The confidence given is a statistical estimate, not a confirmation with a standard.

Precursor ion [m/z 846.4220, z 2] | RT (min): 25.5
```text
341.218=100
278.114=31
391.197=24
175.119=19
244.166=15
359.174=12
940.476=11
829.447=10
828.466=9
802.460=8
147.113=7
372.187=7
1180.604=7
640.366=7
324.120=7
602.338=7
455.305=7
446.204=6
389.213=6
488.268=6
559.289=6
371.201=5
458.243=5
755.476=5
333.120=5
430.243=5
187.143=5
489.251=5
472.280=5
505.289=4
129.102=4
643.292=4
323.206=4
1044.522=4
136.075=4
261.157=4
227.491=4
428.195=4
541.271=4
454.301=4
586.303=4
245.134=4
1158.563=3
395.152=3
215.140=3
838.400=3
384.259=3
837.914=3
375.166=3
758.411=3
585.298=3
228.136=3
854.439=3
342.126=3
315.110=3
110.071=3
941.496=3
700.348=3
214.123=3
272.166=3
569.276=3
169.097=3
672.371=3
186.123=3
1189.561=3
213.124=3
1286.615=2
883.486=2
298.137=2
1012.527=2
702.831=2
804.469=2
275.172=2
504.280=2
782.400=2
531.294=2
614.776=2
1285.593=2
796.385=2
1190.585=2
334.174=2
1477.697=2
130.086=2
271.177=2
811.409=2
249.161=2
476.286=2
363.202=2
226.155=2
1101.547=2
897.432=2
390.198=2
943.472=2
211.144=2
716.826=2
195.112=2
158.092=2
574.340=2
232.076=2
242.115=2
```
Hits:
- KGAC[Carbamidomethyl]ANHVSTMAGFLK - high, 90%
Chemical formula: C72H118N22O21S2
Theoretical neutral mass: 1690.8283 Da
Error: +0.7 ppm
From protein: Drebrin-like protein (DBNL, A6H7G2)
Species: Bos taurus
Order taken from the database: K1-G2, A3-V8, S9-A12
Matched peaks: 147.11: y1, 854.44: y8, 186.12: b2, 838.40: b8, 614.78: b12++, 1285.59: b13, 643.29: b13++, 716.83: b14++, 129.10: y1-H2O, 130.09: y1-NH3, 169.10: b2-NH3, 837.91: parent-NH3++, 110.07: immonium H

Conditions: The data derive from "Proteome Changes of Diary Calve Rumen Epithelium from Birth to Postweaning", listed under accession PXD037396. Species sampled: Bos taurus. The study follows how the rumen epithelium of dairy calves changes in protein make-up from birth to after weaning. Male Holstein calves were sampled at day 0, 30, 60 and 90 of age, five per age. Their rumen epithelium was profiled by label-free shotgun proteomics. Conditions of this sample: strain: Holstein; material: rumen epithelium. For digestion, trypsin was used. Fragmentation by HCD; spectra measured on Q Exactive HF.